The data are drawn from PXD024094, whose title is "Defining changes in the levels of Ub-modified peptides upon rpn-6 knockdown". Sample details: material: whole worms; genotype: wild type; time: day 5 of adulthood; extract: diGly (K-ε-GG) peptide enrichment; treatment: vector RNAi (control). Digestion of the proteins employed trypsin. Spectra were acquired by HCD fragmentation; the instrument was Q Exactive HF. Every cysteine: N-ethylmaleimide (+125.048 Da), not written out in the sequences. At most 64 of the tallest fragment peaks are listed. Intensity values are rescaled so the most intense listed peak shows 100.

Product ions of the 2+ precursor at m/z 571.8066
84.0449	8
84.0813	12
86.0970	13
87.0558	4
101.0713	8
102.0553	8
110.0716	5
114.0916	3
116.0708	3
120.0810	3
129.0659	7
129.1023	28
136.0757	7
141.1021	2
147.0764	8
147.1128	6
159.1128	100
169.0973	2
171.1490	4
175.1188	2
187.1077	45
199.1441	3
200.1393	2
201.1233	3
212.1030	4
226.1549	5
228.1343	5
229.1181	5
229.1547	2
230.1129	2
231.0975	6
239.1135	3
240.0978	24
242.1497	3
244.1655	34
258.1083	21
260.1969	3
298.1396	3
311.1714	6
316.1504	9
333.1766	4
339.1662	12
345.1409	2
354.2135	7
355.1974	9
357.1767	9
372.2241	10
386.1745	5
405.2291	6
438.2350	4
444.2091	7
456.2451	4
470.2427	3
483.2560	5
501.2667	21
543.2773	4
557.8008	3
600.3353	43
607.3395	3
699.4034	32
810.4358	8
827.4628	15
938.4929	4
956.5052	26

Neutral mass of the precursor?
Applying (m/z − 1.00728) × 2 yields 1141.599 Da.

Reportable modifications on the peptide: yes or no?
No, there is none to report.

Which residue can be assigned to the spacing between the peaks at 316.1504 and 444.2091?
The gap equals 128.0587 and corresponds to glutamine (Q), which has a residue mass of 128.0586.

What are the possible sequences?
SVEQVVEQPK
ID confidence: 0.99

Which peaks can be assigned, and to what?
- 84.0449: imm. E-18
- 84.0813: imm. K-17
- 101.0713: imm. Q
- 102.0553: imm. E
- 129.1023: y1-18
- 147.1128: y1
- 159.1128: a2
- 169.0973: b2-18
- 171.1490: int. VV-28
- 187.1077: b2
- 199.1441: int. VV
- 200.1393: int. QV-28
- 201.1233: int. VE-28
- 226.1549: y2-18
- 228.1343: int. QV
- 229.1181: int. VE
- 230.1129: int. EQ-28
- 240.0978: int. EQ-18
- 244.1655: y2
- 258.1083: int. EQ
- 298.1396: b3-18
- 316.1504: b3
- 339.1662: int. VEQ-18
- 354.2135: y3-18
- 355.1974: y3-17
- 357.1767: int. VEQ
- 372.2241: y3
- 405.2291: y7-18^2
- 444.2091: b4
- 456.2451: int. VEQV
- 470.2427: y8-17^2
- 483.2560: y4-18
- 501.2667: y4
- 543.2773: b5
- 600.3353: y5
- 699.4034: y6
- 810.4358: y7-17
- 827.4628: y7
- 938.4929: y8-18
- 956.5052: y8

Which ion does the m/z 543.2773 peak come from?
The identity of the m/z 543.2773 peak is b5: the first 5 residues (SVEQV), charge 1+.

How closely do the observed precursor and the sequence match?
The deviation from the calculated m/z of 571.8062 is +0.7 ppm.

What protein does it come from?
Nucleolar protein 16 (CELE_F49E2.5, A0A4V0IKJ7), residues 233 to 242.

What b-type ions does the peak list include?
b2, b3, b4 and b5.